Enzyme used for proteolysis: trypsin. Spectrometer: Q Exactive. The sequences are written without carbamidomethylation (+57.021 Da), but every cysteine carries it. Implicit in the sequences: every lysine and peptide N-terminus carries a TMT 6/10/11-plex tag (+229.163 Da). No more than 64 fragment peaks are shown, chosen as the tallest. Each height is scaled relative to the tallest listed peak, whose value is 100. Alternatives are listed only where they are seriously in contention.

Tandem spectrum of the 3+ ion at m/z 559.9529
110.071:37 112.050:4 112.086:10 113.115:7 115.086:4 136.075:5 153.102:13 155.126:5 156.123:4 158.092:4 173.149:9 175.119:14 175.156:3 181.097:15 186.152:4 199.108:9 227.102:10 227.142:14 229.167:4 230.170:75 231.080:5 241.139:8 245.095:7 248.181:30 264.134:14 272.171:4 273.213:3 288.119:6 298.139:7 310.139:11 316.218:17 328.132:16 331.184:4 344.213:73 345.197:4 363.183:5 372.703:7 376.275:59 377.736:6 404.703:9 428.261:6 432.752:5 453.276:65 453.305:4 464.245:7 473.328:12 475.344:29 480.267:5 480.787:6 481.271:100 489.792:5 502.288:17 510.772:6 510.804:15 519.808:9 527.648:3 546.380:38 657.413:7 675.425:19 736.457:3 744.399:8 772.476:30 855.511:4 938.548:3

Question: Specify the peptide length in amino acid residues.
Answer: It contains 10 residues.

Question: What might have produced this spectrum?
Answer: NHPM(ox)T(ph)PEAVK
Chance of being right: 99%

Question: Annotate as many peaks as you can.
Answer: 376.275 (y1); 475.344 (y2); 546.380 (y3); 675.425 (y4); 772.476 (y5); 344.213 (b1); 481.271 (b2); 241.139 (b2^2+); 363.183 (b4^2+); 657.413 (y4-18); 377.736 (y5-18^2+); 855.511 (y6-98); 428.261 (y6-98^2+); 464.245 (b2-17); 404.703 (b5-98^2+); 316.218 (a1); 453.276 (a2); 199.108 (internal PE-28); 227.102 (internal PE); 245.095 (internal PM(ox)); 298.139 (internal PEA); 110.071 (imm(H)); 230.170 (intact tag)

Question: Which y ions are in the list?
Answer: y1, y2, y3, y4 and y5.